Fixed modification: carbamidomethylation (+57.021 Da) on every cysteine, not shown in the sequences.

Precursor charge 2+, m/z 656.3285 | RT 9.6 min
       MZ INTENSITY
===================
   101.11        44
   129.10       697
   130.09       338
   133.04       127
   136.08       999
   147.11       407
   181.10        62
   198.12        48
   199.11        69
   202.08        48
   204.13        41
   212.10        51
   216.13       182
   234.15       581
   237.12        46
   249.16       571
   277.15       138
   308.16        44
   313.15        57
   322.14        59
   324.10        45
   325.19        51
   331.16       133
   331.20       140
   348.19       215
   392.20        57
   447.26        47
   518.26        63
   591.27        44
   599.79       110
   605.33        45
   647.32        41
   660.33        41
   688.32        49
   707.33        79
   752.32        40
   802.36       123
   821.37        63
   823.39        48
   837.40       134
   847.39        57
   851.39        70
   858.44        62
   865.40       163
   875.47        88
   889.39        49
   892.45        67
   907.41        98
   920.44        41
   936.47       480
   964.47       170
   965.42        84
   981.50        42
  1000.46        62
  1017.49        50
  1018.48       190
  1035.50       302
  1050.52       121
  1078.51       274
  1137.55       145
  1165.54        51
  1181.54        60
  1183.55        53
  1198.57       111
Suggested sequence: LYCNRGTVNSK [0.99]
Molecular formula: C54H90N18O18S; Calculated mass: 1310.6401 Da; Share of listed intensity explained: 82%; Cleavages seen: 8 of 10; Neutral mass: 1310.642 Da
Annotated peaks: {"147.11": "y1", "234.15": "y2", "348.19": "y3", "447.26": "y4", "605.33": "y6", "875.47": "y8", "1035.50": "y9", "518.26": "y9^2", "1198.57": "y10", "599.79": "y10^2", "277.15": "b2", "707.33": "b5", "865.40": "b7", "964.47": "b8", "1078.51": "b9", "1165.54": "b10", "129.10": "y1-H2O", "130.09": "y1-NH3", "216.13": "y2-H2O", "331.16": "y3-NH3", "858.44": "y8-NH3", "1017.49": "y9-H2O", "1018.48": "y9-NH3", "1181.54": "y10-NH3", "591.27": "y10-NH3^2", "847.39": "b7-H2O", "249.16": "a2", "837.40": "a7", "936.47": "a8", "1050.52": "a9", "1137.55": "a10", "647.32": "prec-H2O^2", "202.08": "NS internal", "324.10": "YC internal", "101.11": "immonium K", "133.04": "immonium C(cam)", "136.08": "immonium Y"}

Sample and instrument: Material from Mus musculus was analysed. Sample details: fraction: SAX fraction pH 11. Digestion protease: trypsin. MS2 fragmentation method: HCD.